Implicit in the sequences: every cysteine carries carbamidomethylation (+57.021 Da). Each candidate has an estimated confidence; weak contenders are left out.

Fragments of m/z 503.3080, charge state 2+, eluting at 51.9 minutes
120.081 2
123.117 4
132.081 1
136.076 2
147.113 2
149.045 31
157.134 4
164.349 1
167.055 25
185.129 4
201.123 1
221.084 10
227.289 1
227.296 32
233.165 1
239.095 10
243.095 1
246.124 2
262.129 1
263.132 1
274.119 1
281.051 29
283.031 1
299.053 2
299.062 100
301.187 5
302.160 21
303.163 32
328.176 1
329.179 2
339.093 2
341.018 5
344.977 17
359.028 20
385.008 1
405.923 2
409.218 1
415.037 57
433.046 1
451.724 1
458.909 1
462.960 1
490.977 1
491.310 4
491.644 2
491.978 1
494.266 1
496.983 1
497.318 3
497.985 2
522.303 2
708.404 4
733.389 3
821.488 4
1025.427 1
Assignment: AIISVLAYR - 0.50; alternatively other - 0.50
Neutral mass: 1004.601 Da
Peak annotations: y3 409.218, y4 522.303, y6 708.404, y7 821.488, b2 185.129, a2 157.134, immonium Y 136.076

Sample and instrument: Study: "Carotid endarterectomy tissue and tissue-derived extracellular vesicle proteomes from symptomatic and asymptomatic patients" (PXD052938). The biological source of the sample is Homo sapiens. Protease: trypsin. The instrument in this experiment was Orbitrap Exploris 480; ions were fragmented by HCD.